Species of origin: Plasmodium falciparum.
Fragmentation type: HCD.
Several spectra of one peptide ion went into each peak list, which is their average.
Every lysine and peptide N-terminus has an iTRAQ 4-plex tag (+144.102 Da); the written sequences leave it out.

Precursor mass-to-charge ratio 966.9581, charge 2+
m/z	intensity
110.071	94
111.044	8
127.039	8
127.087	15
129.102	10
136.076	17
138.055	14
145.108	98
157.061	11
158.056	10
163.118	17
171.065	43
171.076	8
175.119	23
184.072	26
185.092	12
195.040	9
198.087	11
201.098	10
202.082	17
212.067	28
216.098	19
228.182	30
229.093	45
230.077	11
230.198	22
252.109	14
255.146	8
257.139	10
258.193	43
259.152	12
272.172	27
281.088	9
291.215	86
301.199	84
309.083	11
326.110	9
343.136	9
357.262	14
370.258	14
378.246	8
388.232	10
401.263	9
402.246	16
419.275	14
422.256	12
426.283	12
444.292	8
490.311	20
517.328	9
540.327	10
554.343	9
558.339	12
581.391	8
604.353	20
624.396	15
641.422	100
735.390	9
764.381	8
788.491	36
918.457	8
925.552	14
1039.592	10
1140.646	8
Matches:
* IVSNS(+79.97)SGTNNMNAQK | moderate, 65%
* IVSNSS(+79.97)GTNNMNAQK | very weak, 25%
The fragments leave the site open.
Annotation for the leading candidate: y1 at 291.215, y2 at 419.275, y3 at 490.311, y4 at 604.353, y5 at 735.390, b1 at 258.193, b2 at 357.262, b3 at 444.292, b4 at 558.339, y2-H2O at 401.263, y2-NH3 at 402.246, b3-H2O at 426.283, b4-H2O at 540.327, a1 at 230.198, whole tag at 145.108